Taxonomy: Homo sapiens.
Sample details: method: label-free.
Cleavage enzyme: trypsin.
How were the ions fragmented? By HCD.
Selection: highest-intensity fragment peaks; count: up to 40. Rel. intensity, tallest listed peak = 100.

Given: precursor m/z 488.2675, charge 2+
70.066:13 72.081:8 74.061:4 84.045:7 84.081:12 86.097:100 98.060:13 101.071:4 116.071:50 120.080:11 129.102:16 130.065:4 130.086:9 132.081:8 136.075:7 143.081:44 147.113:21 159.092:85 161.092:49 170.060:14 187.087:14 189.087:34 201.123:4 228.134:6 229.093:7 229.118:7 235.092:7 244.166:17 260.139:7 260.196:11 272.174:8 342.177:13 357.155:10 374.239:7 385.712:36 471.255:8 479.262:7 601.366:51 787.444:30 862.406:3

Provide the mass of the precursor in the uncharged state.
(m/z − 1.00728) × 2 = 974.520 Da.

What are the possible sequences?
STWLNNIK
Est. probability: 99%

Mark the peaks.
74.061: imm T
84.081: imm K-NH3
86.097: imm L/I
129.102: y1-H2O
130.086: y1-NH3
147.113: y1
159.092: imm W
161.092: a2
189.087: b2
228.134: internal LN
229.093: internal NN
260.196: y2
342.177: internal LNN
357.155: b3-H2O
374.239: y3
385.712: y6-NH3++
471.255: y4-NH3
479.262: parent-H2O++
601.366: y5
787.444: y6

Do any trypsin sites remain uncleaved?
Zero missed sites.

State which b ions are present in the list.
b2.

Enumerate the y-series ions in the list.
y1, y2, y3, y5 and y6.